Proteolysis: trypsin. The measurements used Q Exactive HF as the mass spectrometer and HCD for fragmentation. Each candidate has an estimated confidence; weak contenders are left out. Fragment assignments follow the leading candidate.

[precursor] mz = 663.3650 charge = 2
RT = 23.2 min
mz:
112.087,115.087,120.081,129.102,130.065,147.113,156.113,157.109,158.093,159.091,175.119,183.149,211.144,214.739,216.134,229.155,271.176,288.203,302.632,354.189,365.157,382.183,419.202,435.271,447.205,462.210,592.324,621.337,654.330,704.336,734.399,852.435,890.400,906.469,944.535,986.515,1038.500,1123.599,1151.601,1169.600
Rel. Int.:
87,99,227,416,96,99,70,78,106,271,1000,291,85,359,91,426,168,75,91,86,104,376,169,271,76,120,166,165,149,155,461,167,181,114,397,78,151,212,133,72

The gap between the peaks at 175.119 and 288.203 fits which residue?
Gap 113.084: leucine or isoleucine (L/I), residue mass 113.084.

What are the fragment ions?
175.119 y(1)
288.203 y(2)
734.399 y(5)
944.535 y(7)
382.183 b(3)
592.324 b(5)
852.435 b(7)
1151.601 b(9)
157.109 y(1)-H2O
158.093 y(1)-NH3
271.176 y(2)-NH3
365.157 b(3)-NH3
462.210 b(4)-NH3
354.189 a(3)
1123.599 a(9)
183.149 internal-PI-CO
211.144 internal-PI
447.205 internal-PYW
112.087 immonium R-NH3
159.091 immonium W

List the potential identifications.
[-17.0265]-QNRPIPYWIR 99%